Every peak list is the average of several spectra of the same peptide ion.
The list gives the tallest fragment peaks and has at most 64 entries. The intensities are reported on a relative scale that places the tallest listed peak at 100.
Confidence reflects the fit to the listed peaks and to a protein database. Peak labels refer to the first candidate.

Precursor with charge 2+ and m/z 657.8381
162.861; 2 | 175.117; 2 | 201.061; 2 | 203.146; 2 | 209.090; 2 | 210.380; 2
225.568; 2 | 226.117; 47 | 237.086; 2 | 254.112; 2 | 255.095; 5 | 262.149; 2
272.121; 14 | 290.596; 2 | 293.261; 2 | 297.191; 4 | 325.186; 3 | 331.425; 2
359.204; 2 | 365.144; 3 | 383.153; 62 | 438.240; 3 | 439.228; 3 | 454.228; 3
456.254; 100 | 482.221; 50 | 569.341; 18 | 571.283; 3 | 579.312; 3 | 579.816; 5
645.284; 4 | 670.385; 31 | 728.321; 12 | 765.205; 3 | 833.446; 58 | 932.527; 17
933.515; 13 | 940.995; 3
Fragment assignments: 456.254 y4, 383.153 b3, 833.446 y7, 482.221 b4, 226.117 internal-PQ, 670.385 y6, 569.341 y5, 932.527 y8, 933.515 y8 isotope, 728.321 b6-H2O, 255.095 b2, 645.284 b5, 438.240 y4-H2O, 454.228 a4, 325.186 internal-PQV, 579.312 y10^2, 439.228 y4-NH3, 365.144 b3-H2O, 359.204 y3, 262.149 y2, 175.117 y1, 237.086 b2-H2O
Peptide: E(fo)PQVYTLPPSR
ID confidence: firm, 99%
Runners-up: none
Elemental formula: C59H91N15O19
Monoisotopic mass: 1313.6616 Da
Order not shown by the fragments: none

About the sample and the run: The fragments were produced by HCD.